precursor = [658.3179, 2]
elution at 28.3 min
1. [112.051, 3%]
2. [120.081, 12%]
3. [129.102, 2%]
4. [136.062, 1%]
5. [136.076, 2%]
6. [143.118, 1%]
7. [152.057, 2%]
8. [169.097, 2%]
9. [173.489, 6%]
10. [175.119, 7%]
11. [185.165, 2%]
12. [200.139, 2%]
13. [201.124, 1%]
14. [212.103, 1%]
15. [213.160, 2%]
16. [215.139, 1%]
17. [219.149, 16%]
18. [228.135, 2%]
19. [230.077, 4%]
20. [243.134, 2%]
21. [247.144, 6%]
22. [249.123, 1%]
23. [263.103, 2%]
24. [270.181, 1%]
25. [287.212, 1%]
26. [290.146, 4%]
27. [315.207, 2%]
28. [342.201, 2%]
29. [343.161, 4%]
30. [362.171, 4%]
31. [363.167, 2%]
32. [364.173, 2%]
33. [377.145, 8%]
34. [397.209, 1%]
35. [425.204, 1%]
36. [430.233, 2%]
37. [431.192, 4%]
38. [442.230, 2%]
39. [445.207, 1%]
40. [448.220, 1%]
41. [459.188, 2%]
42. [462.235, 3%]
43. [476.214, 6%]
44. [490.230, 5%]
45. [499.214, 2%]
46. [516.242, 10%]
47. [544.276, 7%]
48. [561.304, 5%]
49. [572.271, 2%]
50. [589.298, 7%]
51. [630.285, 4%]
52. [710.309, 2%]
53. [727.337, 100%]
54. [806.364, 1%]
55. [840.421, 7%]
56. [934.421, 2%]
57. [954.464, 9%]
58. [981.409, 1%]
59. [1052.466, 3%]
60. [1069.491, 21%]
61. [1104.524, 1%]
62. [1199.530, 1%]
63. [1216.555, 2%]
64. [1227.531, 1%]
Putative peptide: VFDNLPNPEDR [99%]
Modifications: none
Theoretical neutral mass: 1314.6204 Da
Bond coverage: 9 of 10
Observed mass: 1314.621 Da
Peptide ends: one end was not made by the enzyme
What each peak is: imm. F at 120.08, y1 at 175.12, NL-CO internal at 200.14, PN internal at 212.10, a2 at 219.15, NL internal at 228.14, DN internal at 230.08, b2 at 247.14, FD internal at 263.10, y2 at 290.15, DNL internal at 343.16, b3 at 362.17, y6 2+ at 364.17, FDN internal at 377.15, a4 at 448.22, b4-NH3 at 459.19, b4 at 476.21, FDNL internal at 490.23, y4-NH3 at 499.21, y4 at 516.24, a5 at 561.30, b5-NH3 at 572.27, b5 at 589.30, y5 at 630.29, y6-NH3 at 710.31, y6 at 727.34, y7 at 840.42, y8 at 954.46, y9-NH3 at 1052.47, y9 at 1069.49, y10-NH3 at 1199.53, y10 at 1216.56

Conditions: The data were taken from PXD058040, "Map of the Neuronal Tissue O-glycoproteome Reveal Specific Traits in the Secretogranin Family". Sample organism: Homo sapiens. The sample: strain: SH-SY5Y; material: conditioned culture medium (secretome); genotype: wild type; medium: serum-free RPMI. The protein sample was treated with trypsin for digestion. Fragmentation by HCD; spectra measured on Orbitrap Fusion.